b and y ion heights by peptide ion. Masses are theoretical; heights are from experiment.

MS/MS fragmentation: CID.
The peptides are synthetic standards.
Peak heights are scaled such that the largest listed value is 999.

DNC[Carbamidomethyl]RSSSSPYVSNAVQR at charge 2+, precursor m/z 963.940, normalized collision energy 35
{546.21, 10} b4
{674.36, 40} y6
{769.39, 20} y14^2+
{773.43, 10} y7
{807.30, 10} b7
{849.40, 40} y15^2+
{894.34, 20} b8
{906.43, 999} y16^2+

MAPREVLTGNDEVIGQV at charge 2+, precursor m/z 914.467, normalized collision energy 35
{303.17, 60} y3
{416.25, 130} y4
{456.24, 20} b4
{515.32, 50} y5
{585.28, 30} b5
{592.79, 20} b11^2+
{644.36, 30} y6
{657.31, 90} b12^2+
{684.35, 280} b6
{706.85, 290} b13^2+
{759.39, 20} y7
{763.39, 250} b14^2+
{764.90, 20} y14^2+
{791.90, 70} b15^2+
{797.43, 539} b7
{813.43, 999} y15^2+
{848.95, 50} y16^2+
{855.93, 579} b16^2+
{873.43, 30} y8
{898.48, 180} b8
{930.45, 60} y9
{955.50, 50} b9
{1031.50, 260} y10
{1069.55, 80} b10
{1144.58, 200} y11
{1184.57, 100} b11
{1243.65, 20} y12
{1313.62, 120} b12
{1372.70, 10} y13
{1412.68, 470} b13
{1525.77, 440} b14
{1582.79, 90} b15
{1625.85, 20} y15

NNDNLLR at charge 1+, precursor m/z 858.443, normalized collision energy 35
{401.29, 20} y3
{458.16, 30} b4
{515.33, 999} y4
{571.25, 120} b5
{630.36, 90} y5
{684.33, 50} b6
{744.40, 60} y6

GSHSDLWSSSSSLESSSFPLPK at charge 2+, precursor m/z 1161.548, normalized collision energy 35
{357.25, 10} y3
{454.30, 270} y4
{484.18, 130} b5
{566.24, 30} b11^2+
{596.32, 30} y11^2+
{597.26, 240} b6
{601.37, 90} y5
{609.75, 30} b12^2+
{639.83, 40} y12^2+
{666.30, 50} b13^2+
{683.35, 60} y13^2+
{688.40, 120} y6
{726.86, 30} y14^2+
{730.82, 70} b14^2+
{770.38, 40} y15^2+
{774.33, 40} b15^2+
{775.43, 130} y7
{783.34, 480} b7
{817.85, 100} b16^2+
{861.37, 40} b17^2+
{862.47, 410} y8
{863.42, 70} y16^2+
{870.37, 260} b8
{919.96, 60} y17^2+
{934.90, 70} b18^2+
{957.41, 300} b9
{977.48, 80} y18^2+
{983.43, 60} b19^2+
{991.51, 310} y9
{1020.99, 30} y19^2+
{1039.97, 170} b20^2+
{1044.44, 250} b10
{1088.50, 160} b21^2+
{1089.52, 609} y20^2+
{1104.59, 270} y10
{1131.47, 270} b11
{1133.04, 90} y21^2+
{1191.63, 250} y11
{1218.50, 70} b12
{1278.66, 350} y12
{1331.59, 120} b13
{1365.69, 390} y13
{1452.72, 480} y14
{1460.63, 370} b14
{1539.75, 999} y15
{1547.66, 150} b15
{1634.69, 60} b16
{1721.72, 70} b17
{1725.83, 509} y16
{1838.92, 120} y17
{1868.79, 210} b18
{1953.94, 100} y18

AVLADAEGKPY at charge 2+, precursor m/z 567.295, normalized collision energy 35
{171.11, 20} b2
{182.08, 20} y1
{279.13, 719} y2
{284.20, 70} b3
{355.23, 60} b4
{407.23, 60} y3
{425.70, 10} y8^2+
{428.23, 50} b9^2+
{464.25, 170} y4
{470.26, 60} b5
{476.76, 120} b10^2+
{482.24, 270} y9^2+
{531.78, 20} y10^2+
{541.30, 100} b6
{593.29, 90} y5
{664.33, 110} y6
{670.34, 180} b7
{727.36, 110} b8
{779.36, 200} y7
{850.39, 170} y8
{855.46, 999} b9
{952.51, 10} b10
{963.48, 150} y9

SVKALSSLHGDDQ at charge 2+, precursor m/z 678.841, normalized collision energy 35
{262.10, 50} y2
{315.20, 50} b3
{337.20, 20} b7^2+
{377.13, 10} y3
{386.24, 150} b4
{393.74, 20} b8^2+
{429.68, 40} y8^2+
{434.15, 80} y4
{462.27, 80} b9^2+
{490.78, 20} b10^2+
{499.32, 210} b5
{548.29, 160} b11^2+
{571.21, 310} y5
{586.36, 809} b6
{605.81, 999} b12^2+
{635.33, 40} y12^2+
{684.29, 30} y6
{771.33, 210} y7
{786.47, 90} b8
{858.36, 490} y8
{923.53, 270} b9
{971.44, 270} y9
{980.55, 40} b10
{1042.48, 529} y10
{1095.58, 90} b11
{1170.57, 60} y11
{1210.61, 310} b12

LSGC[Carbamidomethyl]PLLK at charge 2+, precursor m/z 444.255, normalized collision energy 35
{147.11, 40} y1
{201.12, 300} b2
{260.20, 30} y2
{344.20, 20} y6^2+
{387.71, 60} y7^2+
{418.18, 60} b4
{470.33, 120} y4
{628.31, 20} b6
{630.36, 50} y5
{687.39, 999} y6
{741.40, 80} b7
{774.42, 390} y7

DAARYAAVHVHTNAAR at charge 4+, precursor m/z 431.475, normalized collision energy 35
{159.10, 80} y3^2+
{175.12, 30} y1
{187.07, 50} b2
{207.61, 10} b4^2+
{216.12, 10} y4^2+
{246.16, 20} y2
{256.81, 10} y7^3+
{258.11, 40} b3
{266.65, 50} y5^2+
{289.14, 10} b5^2+
{302.49, 80} y8^3+
{317.19, 70} y3
{324.66, 70} b6^2+
{335.17, 60} y6^2+
{359.20, 30} y10^3+
{360.18, 60} b7^2+
{382.88, 20} y11^3+
{384.71, 110} y7^2+
{409.71, 70} b8^2+
{414.21, 110} b4
{453.24, 140} y8^2+
{469.57, 60} b13^3+
{478.24, 60} b9^2+
{489.26, 100} y13^3+
{493.25, 70} b14^3+
{502.77, 100} y9^2+
{512.94, 999} y14^3+
{516.93, 20} b15^3+
{527.78, 40} b10^2+
{532.28, 60} y5
{536.62, 40} y15^3+
{538.29, 180} y10^2+
{573.81, 30} y11^2+
{577.27, 30} b5
{596.30, 130} b11^2+
{648.31, 40} b6
{655.34, 10} y12^2+
{669.34, 60} y6
{719.35, 100} b7
{768.41, 10} y7
{818.42, 30} b8